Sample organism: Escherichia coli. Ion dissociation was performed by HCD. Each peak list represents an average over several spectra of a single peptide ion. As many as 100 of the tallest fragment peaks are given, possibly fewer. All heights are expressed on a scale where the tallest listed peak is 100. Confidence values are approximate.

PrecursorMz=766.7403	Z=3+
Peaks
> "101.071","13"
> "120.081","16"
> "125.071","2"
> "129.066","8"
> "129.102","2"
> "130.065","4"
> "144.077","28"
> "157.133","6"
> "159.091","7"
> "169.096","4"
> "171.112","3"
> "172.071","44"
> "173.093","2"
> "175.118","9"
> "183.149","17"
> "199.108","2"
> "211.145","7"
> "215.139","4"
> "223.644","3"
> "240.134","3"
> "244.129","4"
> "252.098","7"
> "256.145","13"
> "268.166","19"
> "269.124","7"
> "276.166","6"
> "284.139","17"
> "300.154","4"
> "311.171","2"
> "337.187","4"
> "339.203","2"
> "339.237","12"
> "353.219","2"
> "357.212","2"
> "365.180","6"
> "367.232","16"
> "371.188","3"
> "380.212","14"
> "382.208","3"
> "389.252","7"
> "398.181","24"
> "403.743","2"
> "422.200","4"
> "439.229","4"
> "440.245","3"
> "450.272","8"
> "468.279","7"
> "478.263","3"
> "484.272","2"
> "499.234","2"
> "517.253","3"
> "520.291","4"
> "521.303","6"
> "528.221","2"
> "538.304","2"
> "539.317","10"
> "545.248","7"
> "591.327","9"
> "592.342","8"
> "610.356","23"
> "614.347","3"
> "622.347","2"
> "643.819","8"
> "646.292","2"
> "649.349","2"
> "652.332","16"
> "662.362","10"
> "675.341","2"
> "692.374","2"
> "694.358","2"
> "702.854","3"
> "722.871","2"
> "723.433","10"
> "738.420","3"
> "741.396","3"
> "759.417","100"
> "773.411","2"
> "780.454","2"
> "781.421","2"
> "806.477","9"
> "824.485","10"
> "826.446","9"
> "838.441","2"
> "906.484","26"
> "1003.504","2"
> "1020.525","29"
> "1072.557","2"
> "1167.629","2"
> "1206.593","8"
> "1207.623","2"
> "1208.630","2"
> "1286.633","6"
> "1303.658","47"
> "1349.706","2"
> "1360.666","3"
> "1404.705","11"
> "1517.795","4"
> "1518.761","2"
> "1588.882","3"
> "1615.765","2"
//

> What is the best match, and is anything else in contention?
(+43.01)-QPIGVTAAITPWNFPAAMITR
Assignment confidence: 0.99
Also possible: none in contention

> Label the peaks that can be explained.
759.417 is y7+, 1303.658 is y11+, 172.071 is b1+, 1020.525 is y9+, 144.077 is a1+, 906.484 is y8+, 398.181 is int PWN, 268.166 is int PIG, 284.139 is int PW, 183.149 is int PI-CO, 120.081 is immonium F, 652.332 is y11++, 367.232 is int PIGV, 380.212 is y7++, 101.071 is immonium Q, 256.145 is int PW-CO, 1404.705 is y12+, 662.362 is y6+, 539.317 is int PIGVTA, 175.118 is y1+, 591.327 is y5+, 643.819 is y11-NH3++, 269.124 is b2+, 252.098 is b2-NH3+, 389.252 is y3+, 211.145 is int PI, 468.279 is int PIGVT, 545.248 is int PWNF, 159.091 is immonium W, 276.166 is y2+, 1286.633 is y11-NH3+, 365.180 is b3-NH3+, 215.139 is int IT, 169.096 is int PA, 422.200 is b4-NH3+, 244.129 is int TAA, 520.291 is y4+, 1517.795 is y13+, 439.229 is b4+, 171.112 is int IG, 382.208 is b3+, 702.854 is y12++, 240.134 is int PAA, 499.234 is int TPWN, 199.108 is int TP, 357.212 is int TAAI, 1003.504 is y9-NH3+, 692.374 is b7-H2O+, 173.093 is int TA, 781.421 is b8+